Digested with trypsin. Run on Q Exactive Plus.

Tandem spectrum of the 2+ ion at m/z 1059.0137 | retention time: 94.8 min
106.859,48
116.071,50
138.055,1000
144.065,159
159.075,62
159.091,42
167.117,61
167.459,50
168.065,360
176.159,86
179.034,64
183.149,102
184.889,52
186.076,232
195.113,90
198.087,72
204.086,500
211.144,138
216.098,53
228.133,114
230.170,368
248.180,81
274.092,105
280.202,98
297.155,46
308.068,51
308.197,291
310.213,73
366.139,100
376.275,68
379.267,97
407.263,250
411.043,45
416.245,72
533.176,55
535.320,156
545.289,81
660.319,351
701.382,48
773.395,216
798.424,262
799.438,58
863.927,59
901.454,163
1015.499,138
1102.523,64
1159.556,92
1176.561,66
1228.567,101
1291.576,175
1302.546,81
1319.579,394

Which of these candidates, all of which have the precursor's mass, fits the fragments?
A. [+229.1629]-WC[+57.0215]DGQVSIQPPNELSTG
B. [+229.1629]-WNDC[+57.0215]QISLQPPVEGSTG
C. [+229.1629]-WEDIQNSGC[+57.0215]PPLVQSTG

Option C, [+229.1629]-WEDIQNSGC[+57.0215]PPLVQSTG. Matched b and y ions stand at 1 for A, 1 for B and 11 for C.

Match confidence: very high
Annotation:
y2-H2O 159.075
imm. W 159.091
cleaved tag 230.170
internal-PPL 308.197
internal-PLV 310.213
internal-PPLV 407.263
b1 416.245
internal-PPLVQ 535.320
b2 545.289
b3 660.319
y7 701.382
b4 773.395
y8 798.424
b5 901.454
b6 1015.499
b7 1102.523
b8 1159.556
a9 1291.576
b9-NH3 1302.546
b9 1319.579